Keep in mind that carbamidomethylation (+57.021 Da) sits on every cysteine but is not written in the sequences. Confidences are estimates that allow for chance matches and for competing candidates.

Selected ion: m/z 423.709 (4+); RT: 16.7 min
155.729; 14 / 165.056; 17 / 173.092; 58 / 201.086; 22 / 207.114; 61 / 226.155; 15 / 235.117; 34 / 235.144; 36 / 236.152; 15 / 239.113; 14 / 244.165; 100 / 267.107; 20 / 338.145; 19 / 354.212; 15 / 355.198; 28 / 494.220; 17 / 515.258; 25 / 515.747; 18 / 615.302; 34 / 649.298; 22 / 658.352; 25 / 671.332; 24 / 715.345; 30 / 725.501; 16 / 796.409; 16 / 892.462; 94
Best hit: VYAEAEHPHSAQQPK
Posterior probability: 90%
Other candidates: n/a
Modifications: none; Calculated monoisotopic mass: 1690.8063 Da; Backbone bonds with an ion: 6 of 14; Measured neutral mass: 1690.807 Da; Residues the ladder does not order: V1-Y2, A3-E4, A5-E6, P8-H9, S10-Q13, P14-K15
Peak labels: int AE-CO at 173.09, int AE at 201.09, y2-H2O at 226.16, int HP at 235.12, a2 at 235.14, int EH-CO at 239.11, y2 at 244.17, int EH at 267.11, int AEH at 338.15, y3-H2O at 354.21, y3-NH3 at 355.20, y9++ at 515.26, y11++ at 615.30, y6 at 658.35, y13++ at 715.35, y8 at 892.46

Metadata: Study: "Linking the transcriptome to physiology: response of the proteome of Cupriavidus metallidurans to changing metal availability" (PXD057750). Sample origin: Cupriavidus metallidurans CH34. The sample: medium: Tris-buffered mineral salt medium with sodium gluconate. The proteins had been digested by trypsin. Note that the data were acquired on Orbitrap Exploris 480 with HCD fragmentation.